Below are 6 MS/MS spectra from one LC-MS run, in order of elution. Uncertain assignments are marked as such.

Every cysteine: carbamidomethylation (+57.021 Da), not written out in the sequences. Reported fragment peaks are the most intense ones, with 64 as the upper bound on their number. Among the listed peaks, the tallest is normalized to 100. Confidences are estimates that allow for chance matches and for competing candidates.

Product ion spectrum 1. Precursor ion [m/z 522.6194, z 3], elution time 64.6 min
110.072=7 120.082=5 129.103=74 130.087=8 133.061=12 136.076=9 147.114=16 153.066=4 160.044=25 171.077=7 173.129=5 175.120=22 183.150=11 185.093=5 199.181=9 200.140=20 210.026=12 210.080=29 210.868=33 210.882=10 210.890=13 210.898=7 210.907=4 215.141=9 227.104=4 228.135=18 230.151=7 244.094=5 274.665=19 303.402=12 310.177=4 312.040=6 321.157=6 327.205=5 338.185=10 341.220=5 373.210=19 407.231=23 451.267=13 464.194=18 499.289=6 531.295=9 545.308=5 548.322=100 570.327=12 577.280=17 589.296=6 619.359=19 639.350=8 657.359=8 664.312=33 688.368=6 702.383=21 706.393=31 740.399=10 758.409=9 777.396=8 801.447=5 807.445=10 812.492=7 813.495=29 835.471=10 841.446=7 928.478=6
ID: KLQEASTTSAPIYR via the M+1 peak [very high, 99%]
Source protein: Uncharacterized protein (Dmel\CG15386, Q9VQ88)
Protein's organism: Drosophila melanogaster
Precursor neutral mass: 1564.836 Da (M+1 peak)
What each peak is: 175.120 [y1]; 338.185 [y2]; 451.267 [y3]; 548.322 [y4]; 274.665 [y4(2+)]; 619.359 [y5]; 706.393 [y6]; 807.445 [y7]; 499.289 [b4]; 570.327 [b5]; 657.359 [b6]; 758.409 [b7]; 321.157 [y2-NH3]; 531.295 [y4-NH3]; 589.296 [y11-H2O(2+)]; 639.350 [b6-H2O]; 740.399 [b7-H2O]; 841.446 [b8-H2O]; 928.478 [b9-H2O]; 136.076 [immonium Y]

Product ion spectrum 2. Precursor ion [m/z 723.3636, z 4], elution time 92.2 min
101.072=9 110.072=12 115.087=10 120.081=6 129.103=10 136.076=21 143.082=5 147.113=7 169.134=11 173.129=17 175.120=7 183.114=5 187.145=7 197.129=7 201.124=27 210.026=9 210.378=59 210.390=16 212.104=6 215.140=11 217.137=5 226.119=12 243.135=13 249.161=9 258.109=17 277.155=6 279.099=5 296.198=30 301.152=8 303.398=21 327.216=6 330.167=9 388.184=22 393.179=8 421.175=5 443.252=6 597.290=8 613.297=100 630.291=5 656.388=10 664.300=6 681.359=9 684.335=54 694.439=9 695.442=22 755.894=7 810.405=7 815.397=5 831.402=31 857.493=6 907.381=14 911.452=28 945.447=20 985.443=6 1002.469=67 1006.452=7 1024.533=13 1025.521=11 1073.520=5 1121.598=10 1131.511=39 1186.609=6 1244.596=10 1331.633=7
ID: KRTVGNPFDLNTEQGPQVNEEQMEK via the M+2 peak [low, 50%] or something unlisted [low, 50%]
Precursor neutral mass: 2889.425 Da (M+2 peak)
What each peak is: 147.113 [y1]; 664.300 [y5]; 907.381 [y7]; 1006.452 [y8]; 656.388 [b6]; 129.103 [y1-H2O]; 101.072 [immonium Q]; 120.081 [immonium F]

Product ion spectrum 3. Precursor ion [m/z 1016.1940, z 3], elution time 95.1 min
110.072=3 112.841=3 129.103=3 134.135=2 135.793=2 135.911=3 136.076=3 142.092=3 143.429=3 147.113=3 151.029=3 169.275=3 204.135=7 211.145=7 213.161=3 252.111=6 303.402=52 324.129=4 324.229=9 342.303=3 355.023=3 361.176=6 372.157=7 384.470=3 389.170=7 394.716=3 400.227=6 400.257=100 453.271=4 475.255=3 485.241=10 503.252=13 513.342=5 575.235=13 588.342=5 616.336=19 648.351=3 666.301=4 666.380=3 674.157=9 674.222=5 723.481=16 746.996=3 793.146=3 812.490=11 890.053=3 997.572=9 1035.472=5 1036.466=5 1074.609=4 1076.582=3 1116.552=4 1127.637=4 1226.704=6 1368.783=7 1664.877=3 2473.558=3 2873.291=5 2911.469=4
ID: GGHHGEPYTVPHASTYKVESVPQLVEVK via the M+1 peak [high, 90%]
Source protein: NADH dehydrogenase [ubiquinone] 1 beta subcomplex subunit 3 (ND-B12, Q9W2E8)
Protein's organism: Drosophila melanogaster
Precursor neutral mass: 3045.560 Da (M+1 peak)
What each peak is: 147.113 [y1]; 812.490 [y7]; 1127.637 [y10]; 1226.704 [y11]; 252.111 [b3]; 389.170 [b4]; 575.235 [b6]; 1035.472 [b10]; 129.103 [y1-H2O]; 361.176 [a4]; 110.072 [immonium H]; 136.076 [immonium Y]; 1036.466 [b10+i]

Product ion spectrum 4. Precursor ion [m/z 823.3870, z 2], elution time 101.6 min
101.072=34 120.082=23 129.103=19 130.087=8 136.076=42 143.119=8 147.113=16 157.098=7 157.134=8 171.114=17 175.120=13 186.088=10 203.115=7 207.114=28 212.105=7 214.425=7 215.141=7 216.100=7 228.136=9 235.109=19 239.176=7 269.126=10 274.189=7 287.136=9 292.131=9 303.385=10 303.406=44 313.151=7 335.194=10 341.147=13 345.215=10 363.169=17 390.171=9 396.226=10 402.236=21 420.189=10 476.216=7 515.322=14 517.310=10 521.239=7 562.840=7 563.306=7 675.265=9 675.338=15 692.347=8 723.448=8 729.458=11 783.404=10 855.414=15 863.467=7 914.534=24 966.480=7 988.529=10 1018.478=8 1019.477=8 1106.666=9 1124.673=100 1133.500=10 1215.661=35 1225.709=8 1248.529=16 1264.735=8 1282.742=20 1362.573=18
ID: VAINDDYYEDLTSK [very high, 99%]
Source protein: GH08937p (ND-24, Q7JYN2)
Protein's organism: Drosophila melanogaster
Precursor neutral mass: 1644.759 Da
Cleavage: one end was not made by the enzyme
What each peak is: 147.113 [y1]; 335.194 [y3]; 563.306 [y5]; 692.347 [y6]; 855.414 [y7]; 1018.478 [y8]; 1133.500 [y9]; 1248.529 [y10]; 1362.573 [y11]; 171.114 [b2]; 129.103 [y1-H2O]; 130.087 [y1-NH3]; 143.119 [a2]; 136.076 [immonium Y]; 1019.477 [y8+i]

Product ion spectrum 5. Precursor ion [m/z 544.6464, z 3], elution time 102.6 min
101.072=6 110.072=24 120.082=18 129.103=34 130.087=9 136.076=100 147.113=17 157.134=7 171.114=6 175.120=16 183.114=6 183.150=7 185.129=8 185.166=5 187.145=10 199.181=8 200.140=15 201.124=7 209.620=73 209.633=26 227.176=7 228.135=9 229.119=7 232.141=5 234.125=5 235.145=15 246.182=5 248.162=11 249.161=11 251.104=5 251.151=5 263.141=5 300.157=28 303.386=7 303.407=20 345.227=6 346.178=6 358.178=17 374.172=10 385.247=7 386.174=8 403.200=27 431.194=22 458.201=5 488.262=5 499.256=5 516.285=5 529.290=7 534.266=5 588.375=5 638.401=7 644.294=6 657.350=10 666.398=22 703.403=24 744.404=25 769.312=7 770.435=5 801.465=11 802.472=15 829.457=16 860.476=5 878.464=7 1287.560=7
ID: LDRPIAYVDQTLVK via the M+1 peak [very high, 99%]
Source protein: Lipid storage droplets surface-binding protein 2 (Lsd-2, Q9VXY7)
Protein's organism: Drosophila melanogaster
Precursor neutral mass: 1630.917 Da (M+1 peak)
What each peak is: 147.113 [y1]; 246.182 [y2]; 588.375 [y5]; 703.403 [y6]; 802.472 [y7]; 229.119 [b2]; 666.398 [b6]; 829.457 [b7]; 129.103 [y1-H2O]; 130.087 [y1-NH3]; 201.124 [a2]; 638.401 [a6]; 801.465 [a7]; 101.072 [immonium Q]; 136.076 [immonium Y]

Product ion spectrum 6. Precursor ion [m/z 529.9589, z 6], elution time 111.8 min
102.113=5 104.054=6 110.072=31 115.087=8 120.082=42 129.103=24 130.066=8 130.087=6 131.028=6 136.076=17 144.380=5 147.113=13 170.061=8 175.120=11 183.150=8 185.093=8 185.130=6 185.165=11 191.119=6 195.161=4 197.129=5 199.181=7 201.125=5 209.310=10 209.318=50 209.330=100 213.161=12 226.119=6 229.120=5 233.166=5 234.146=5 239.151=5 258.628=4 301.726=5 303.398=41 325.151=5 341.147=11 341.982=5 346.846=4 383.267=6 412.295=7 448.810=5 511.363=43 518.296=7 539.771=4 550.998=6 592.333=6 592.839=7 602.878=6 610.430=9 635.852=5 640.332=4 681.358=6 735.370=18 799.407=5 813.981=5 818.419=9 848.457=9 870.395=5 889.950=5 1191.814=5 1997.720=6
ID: KVIAVVPQDSVLFHNTIEHNIHYGNLSK via the M+2 peak [high, 85%] or something unlisted [very low, 15%]
Precursor neutral mass: 3173.710 Da (M+2 peak)
What each peak is: 147.113 [y1]; 234.146 [y2]; 518.296 [y5]; 681.358 [y6]; 818.419 [y7]; 412.295 [b4]; 511.363 [b5]; 610.430 [b6]; 129.103 [y1-H2O]; 130.087 [y1-NH3]; 341.147 [int PQD]; 383.267 [int VIAV]; 640.332 [int PQDSVL]; 110.072 [immonium H]; 120.082 [immonium F]; 136.076 [immonium Y]

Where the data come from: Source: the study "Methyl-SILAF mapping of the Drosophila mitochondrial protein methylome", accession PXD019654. The sample comes from Drosophila melanogaster. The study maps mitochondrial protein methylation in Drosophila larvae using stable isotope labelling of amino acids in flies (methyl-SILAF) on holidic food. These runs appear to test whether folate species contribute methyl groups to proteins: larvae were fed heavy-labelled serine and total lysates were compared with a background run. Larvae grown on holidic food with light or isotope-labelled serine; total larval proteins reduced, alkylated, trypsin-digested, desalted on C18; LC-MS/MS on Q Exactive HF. Enzyme: trypsin. Fragmentation type: HCD.